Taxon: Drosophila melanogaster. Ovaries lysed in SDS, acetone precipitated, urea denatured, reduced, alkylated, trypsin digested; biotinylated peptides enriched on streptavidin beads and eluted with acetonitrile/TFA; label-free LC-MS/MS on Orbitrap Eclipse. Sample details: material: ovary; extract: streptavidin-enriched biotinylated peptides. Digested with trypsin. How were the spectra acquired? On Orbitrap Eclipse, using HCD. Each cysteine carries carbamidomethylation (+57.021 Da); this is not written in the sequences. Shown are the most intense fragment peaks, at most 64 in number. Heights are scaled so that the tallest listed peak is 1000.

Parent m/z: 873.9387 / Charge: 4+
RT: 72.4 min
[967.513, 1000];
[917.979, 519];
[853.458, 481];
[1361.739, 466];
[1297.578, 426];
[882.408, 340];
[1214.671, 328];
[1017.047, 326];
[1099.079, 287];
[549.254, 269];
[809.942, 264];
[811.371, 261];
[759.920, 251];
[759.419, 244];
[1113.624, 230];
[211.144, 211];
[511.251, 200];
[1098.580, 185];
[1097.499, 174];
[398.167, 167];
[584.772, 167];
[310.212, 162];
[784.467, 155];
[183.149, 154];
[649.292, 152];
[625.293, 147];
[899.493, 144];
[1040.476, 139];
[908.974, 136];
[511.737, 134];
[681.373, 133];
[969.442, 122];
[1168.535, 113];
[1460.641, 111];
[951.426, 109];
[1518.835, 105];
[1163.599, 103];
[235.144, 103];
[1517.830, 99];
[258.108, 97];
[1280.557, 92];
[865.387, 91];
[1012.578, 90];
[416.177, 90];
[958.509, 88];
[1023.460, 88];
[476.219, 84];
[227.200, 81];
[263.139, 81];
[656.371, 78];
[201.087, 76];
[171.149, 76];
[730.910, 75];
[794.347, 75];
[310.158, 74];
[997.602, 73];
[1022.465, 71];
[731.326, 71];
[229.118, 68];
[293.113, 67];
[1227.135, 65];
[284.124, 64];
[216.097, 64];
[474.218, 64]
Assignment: PDANINWASAGAEYVVESTGVFTTIDKASTHLK [45%]; DPANINWASAGAEYVVESTGVFTTIDKASTHLK [30%]
Interpreted peaks for the first candidate:
  201.087 internal-AE
  216.097 internal-SAG
  229.118 internal-VE
  235.144 internal-YV-28
  258.108 internal-GAE
  263.139 internal-YV
  284.124 b3
  293.113 internal-EY
  398.167 b4
  511.251 b5
  625.293 b6
  656.371 y6
  681.373 y12^2+
  730.910 y13^2+
  759.419 y14^2+
  759.920 y14^2+ 13C
  784.467 y7
  794.347 b7-17
  809.942 y15^2+
  811.371 b7
  853.458 y16^2+
  865.387 b8-17
  882.408 b8
  899.493 y8
  908.974 y17-18^2+
  917.979 y17^2+
  951.426 b9-18
  958.509 y18-18^2+
  967.513 y18^2+
  969.442 b9
  1012.578 y9
  1017.047 y19^2+
  1022.465 b10-18
  1023.460 b10-17
  1040.476 b10
  1097.499 b11
  1098.580 y20^2+
  1099.079 y20^2+ 13C
  1113.624 y10
  1168.535 b12
  1214.671 y11
  1227.135 y23^2+
  1280.557 b13-17
  1297.578 b13
  1361.739 y12
  1460.641 b14
  1517.830 y14
  1518.835 y14 13C